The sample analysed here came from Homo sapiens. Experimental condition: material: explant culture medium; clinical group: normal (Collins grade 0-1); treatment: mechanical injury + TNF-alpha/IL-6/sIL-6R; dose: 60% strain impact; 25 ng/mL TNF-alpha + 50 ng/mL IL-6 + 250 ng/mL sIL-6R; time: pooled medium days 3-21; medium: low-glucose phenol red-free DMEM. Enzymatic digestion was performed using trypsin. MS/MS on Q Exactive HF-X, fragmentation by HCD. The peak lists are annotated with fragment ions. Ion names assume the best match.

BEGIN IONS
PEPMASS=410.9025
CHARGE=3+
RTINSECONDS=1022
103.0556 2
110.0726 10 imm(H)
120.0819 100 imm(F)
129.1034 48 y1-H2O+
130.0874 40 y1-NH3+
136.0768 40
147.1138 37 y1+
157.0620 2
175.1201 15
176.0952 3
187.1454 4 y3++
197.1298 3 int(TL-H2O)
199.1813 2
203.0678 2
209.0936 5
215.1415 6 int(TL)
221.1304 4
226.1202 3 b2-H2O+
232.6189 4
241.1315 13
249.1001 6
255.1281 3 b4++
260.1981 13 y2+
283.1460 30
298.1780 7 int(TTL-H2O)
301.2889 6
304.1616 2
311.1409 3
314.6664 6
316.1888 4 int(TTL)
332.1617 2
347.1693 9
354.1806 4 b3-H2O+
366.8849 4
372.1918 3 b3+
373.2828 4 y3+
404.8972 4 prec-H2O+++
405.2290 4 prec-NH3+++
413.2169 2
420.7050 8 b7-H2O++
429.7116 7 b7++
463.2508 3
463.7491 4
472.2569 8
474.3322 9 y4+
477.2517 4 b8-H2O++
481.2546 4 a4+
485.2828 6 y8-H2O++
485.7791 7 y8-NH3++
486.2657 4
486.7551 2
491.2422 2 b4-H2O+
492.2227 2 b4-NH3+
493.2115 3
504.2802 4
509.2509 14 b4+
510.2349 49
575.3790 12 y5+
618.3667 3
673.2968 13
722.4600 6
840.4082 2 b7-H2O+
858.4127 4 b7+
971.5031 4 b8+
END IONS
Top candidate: DKQHFTTLIK, confident
PTMs: none | Calculated monoisotopic mass: 1229.6768 Da | Precursor error: +7.2 ppm | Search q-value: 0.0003 | Protein match: Chitinase-3-like protein 1 (CHI3L1, P36222) | Location: 146-155 | Species: Homo sapiens | Order not shown by the fragments: D1-Q3